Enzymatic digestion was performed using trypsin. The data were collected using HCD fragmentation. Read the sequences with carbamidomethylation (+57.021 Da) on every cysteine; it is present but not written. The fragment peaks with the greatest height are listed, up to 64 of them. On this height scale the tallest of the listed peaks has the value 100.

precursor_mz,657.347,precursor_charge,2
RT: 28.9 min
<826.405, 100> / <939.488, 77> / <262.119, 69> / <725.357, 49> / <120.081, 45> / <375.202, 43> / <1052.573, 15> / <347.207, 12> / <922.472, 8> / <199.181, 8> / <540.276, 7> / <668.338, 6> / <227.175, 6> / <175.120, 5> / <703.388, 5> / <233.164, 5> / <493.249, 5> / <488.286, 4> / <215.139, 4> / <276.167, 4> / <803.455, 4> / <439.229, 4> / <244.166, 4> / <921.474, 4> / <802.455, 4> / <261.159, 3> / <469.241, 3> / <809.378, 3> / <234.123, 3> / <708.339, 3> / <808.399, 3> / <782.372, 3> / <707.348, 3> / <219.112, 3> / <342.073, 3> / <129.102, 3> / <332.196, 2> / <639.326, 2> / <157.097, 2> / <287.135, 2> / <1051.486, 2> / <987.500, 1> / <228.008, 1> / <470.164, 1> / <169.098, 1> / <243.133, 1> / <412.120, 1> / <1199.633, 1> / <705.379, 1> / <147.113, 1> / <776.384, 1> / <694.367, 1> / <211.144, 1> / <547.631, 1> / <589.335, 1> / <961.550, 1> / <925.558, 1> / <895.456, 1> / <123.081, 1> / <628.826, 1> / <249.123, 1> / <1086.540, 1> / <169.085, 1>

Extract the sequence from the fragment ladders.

From precursor m/z 657.347 and charge 2+, the neutral mass comes to 1312.679 Da.

y ladder from the C-terminus, baseline water + proton = 19.018:
y1 175.120: +156.102 = R
y2 276.167: +101.047 = T
y3 439.229: +163.062 = Y
y4 540.276: +101.047 = T
y5 668.338: +128.062 = Q
y6 725.357: +57.019 = G
y7 826.405: +101.048 = T
y8 939.488: +113.083 = L/I
y9 1052.573: +113.085 = L/I
y10 1199.633: +147.060 = F
MH+ exceeds the last y ion by 114.05, corresponding to a mass that would fit N, or G + G

Take a proton (1.007) as the start and read the b series from the N-terminus:
b2 262.119: +261.112 = a mass that would fit F + N
b3 375.202: +113.083 = L/I
b4 488.286: +113.084 = L/I
b5 589.335: +101.049 = T

The steps fix <114.05>FLLTGQTYTR, where a mass stands for residues that they leave open. L stands for leucine or isoleucine, which have the same mass.

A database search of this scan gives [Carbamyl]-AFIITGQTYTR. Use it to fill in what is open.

114.05 Da is [Carbamyl]-A, whose residues add up to 114.043.
Total: 1312.678 Da calculated, 1312.679 Da from the precursor.

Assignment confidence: 0.99
Matched peaks:
  175.120 y1
  276.167 y2
  439.229 y3
  540.276 y4
  668.338 y5
  725.357 y6
  826.405 y7
  939.488 y8
  1052.573 y9
  1199.633 y10
  262.119 b2
  375.202 b3
  488.286 b4
  589.335 b5
  707.348 y6-H2O
  808.399 y7-H2O
  809.378 y7-NH3
  921.474 y8-H2O
  234.123 a2
  347.207 a3
  199.181 II-CO internal
  215.139 IT internal
  227.175 II internal
  233.164 FI-CO internal
  261.159 FI internal
  287.135 TGQ internal
  120.081 Imm-F